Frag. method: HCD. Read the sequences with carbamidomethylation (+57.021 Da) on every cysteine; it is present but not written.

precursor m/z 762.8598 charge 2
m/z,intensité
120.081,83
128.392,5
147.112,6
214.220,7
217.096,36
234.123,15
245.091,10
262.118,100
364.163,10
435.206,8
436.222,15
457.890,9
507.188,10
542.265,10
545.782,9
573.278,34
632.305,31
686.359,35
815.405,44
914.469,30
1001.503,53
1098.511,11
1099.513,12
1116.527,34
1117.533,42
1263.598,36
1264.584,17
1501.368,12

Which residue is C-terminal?
Lysine, i.e. K.

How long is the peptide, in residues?
Its length is 13 residues.

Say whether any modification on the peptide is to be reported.
The answer is no.

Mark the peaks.
147.112 = y1 | 436.222 = y4 | 573.278 = y5 | 686.359 = y6 | 815.405 = y7 | 914.469 = y8 | 1001.503 = y9 | 1116.527 = y10 | 1263.598 = y11 | 632.305 = y11 2+ | 262.118 = b2 | 1098.511 = y10-H2O | 1099.513 = y10-NH3 | 245.091 = b2-NH3 | 507.188 = b4-NH3 | 234.123 = a2 | 120.081 = immonium F | 1117.533 = y10 M+1

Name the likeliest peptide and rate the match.
FNFDSVELHGTMK
ID confidence: 0.99

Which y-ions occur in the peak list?
y1, y4, y5, y6, y7, y8, y9, y10 and y11.